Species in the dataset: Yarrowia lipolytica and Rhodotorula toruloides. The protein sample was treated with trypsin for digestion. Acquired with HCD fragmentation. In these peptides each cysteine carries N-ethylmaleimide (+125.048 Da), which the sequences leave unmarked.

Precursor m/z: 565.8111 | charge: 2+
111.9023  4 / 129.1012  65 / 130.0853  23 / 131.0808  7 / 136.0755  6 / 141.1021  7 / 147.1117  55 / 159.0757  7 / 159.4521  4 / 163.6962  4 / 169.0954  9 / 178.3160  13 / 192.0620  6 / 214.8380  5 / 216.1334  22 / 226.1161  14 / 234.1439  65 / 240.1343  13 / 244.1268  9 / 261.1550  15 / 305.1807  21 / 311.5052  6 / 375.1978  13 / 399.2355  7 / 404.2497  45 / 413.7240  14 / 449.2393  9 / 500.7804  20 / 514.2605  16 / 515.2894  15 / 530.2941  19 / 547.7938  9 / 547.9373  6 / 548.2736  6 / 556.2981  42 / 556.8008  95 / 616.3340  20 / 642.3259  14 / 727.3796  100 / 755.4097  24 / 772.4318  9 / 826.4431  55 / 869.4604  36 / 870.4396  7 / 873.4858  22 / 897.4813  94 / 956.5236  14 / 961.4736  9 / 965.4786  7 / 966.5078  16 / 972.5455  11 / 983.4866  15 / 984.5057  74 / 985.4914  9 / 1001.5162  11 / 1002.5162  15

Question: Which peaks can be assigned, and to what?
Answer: 147.1117 y1 | 234.1439 y2 | 305.1807 y3 | 404.2497 y4 | 616.3340 y6 | 772.4318 y7 | 873.4858 y8 | 972.5455 y9 | 530.2941 y10(2+) | 159.0757 b2 | 515.2894 b5 | 727.3796 b7 | 826.4431 b8 | 413.7240 b8(2+) | 897.4813 b9 | 449.2393 b9(2+) | 984.5057 b10 | 129.1012 y1-H2O | 130.0853 y1-NH3 | 216.1334 y2-H2O | 755.4097 y7-NH3 | 240.1343 b3-H2O | 966.5078 b10-H2O | 131.0808 a2 | 556.8008 prec-H2O(2+)

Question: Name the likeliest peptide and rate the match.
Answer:
* ASVTRPDVASK: firm, 99%

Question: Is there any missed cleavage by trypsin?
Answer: Missed cleavages: none.

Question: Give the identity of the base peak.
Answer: At m/z 727.3796 the ion is b7, which denotes the first 7 residues (ASVTRPD), charge 1+.

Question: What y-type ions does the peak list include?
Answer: y1, y2, y3, y4, y6, y7, y8, y9 and y10.

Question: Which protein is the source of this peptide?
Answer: Phosphatidate cytidylyltransferase (RHTO0S_11e03312g, A0A061B701, Rhodotorula toruloides), residues 7 to 17; the same sequence is also encoded elsewhere (other genes: 1).